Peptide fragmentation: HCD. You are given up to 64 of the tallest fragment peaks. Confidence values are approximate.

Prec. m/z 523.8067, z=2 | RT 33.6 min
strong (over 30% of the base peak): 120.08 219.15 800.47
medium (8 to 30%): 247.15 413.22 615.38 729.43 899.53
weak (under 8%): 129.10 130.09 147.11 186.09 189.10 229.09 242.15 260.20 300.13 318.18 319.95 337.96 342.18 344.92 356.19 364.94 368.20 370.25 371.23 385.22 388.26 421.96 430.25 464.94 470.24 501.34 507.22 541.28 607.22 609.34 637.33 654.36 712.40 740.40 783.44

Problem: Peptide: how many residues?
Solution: Residue count: 9.

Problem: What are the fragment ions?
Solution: 120.08: immonium F, 129.10: y1-H2O, 130.09: y1-NH3, 147.11: y1, 186.09: int(AN), 219.15: a2, 229.09: int(NN), 242.15: int(LQ), 247.15: b2, 260.20: y2, 300.13: int(ANN), 318.18: b3, 342.18: int(NNL), 356.19: int(NLQ), 370.25: y3-H2O, 371.23: y3-NH3, 388.26: y3, 413.22: int(ANNL), 470.24: int(NNLQ), 501.34: y4, 615.38: y5, 712.40: y6-NH3, 729.43: y6, 783.44: y7-NH3, 800.47: y7, 899.53: y8

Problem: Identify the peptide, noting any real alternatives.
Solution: FVANNLQLK [0.99]

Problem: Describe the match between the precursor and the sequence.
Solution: Since the calculated m/z is 523.8033, the error works out to +6.5 ppm.

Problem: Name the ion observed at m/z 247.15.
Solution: The annotation at m/z 247.15 is b2, which stands for the first 2 residues (FV), charge 1+.

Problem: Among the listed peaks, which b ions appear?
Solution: b2 and b3.